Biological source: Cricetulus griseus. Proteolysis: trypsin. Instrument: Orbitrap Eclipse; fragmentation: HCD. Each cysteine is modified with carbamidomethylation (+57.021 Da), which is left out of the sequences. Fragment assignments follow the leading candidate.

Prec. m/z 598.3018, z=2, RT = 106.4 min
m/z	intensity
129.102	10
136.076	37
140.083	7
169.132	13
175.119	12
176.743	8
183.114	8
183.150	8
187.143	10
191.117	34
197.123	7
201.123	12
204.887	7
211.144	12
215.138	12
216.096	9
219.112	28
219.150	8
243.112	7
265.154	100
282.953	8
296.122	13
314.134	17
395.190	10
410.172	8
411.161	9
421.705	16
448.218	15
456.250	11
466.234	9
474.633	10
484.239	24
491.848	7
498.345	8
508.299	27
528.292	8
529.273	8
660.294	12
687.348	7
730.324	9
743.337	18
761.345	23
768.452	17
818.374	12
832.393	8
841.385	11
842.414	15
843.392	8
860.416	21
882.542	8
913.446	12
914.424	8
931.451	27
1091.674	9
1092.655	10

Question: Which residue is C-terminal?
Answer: It is valine (V).

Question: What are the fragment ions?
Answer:
- 265.15: y2
- 136.08: imm Y
- 931.45: b9
- 484.24: PDTVA internal
- 761.35: b7
- 860.42: b8
- 743.34: b7-H2O
- 314.13: PDT internal
- 448.22: b4
- 296.12: PDT-H2O internal
- 913.45: b9-H2O
- 660.29: b6
- 843.39: b8-NH3
- 914.42: b9-NH3

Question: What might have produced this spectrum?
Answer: IGYNPDTVAFV 99%

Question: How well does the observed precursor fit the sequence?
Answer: From the calculated m/z, 598.3033, an error of -2.5 ppm follows.